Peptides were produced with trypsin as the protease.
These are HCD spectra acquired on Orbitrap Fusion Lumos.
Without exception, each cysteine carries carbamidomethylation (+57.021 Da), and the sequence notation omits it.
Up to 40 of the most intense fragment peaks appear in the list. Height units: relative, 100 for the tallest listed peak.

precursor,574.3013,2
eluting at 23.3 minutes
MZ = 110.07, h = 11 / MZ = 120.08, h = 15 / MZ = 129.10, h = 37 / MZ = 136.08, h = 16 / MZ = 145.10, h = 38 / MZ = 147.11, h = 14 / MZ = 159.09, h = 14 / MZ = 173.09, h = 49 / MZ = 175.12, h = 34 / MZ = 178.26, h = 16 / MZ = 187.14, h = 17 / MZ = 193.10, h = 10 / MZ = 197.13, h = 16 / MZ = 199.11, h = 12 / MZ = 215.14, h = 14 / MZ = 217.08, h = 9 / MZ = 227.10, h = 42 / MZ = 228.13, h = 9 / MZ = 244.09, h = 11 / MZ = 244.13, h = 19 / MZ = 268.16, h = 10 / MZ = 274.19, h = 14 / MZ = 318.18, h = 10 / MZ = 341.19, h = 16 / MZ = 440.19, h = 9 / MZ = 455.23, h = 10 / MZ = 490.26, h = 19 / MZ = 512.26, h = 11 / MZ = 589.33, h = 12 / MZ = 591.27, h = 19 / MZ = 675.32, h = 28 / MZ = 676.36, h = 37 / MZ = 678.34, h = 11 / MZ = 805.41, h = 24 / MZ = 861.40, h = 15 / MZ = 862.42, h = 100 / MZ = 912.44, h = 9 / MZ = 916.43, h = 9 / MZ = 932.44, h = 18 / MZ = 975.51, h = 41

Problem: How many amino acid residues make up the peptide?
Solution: The peptide has 11 residues.

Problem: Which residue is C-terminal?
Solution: Arginine (R)

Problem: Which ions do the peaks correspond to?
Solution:
m/z 175.12: y1
m/z 274.19: y2
m/z 490.26: y4
m/z 589.33: y5
m/z 676.36: y6
m/z 805.41: y7
m/z 862.42: y8
m/z 975.51: y9
m/z 173.09: b2
m/z 268.16: b3-H2O
m/z 145.10: a2
m/z 217.08: internal-ES

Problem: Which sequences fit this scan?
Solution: {"TALGESVSEVR": "99%"}

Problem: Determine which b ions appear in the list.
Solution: b2.

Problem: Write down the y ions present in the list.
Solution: y1, y2, y4, y5, y6, y7, y8 and y9.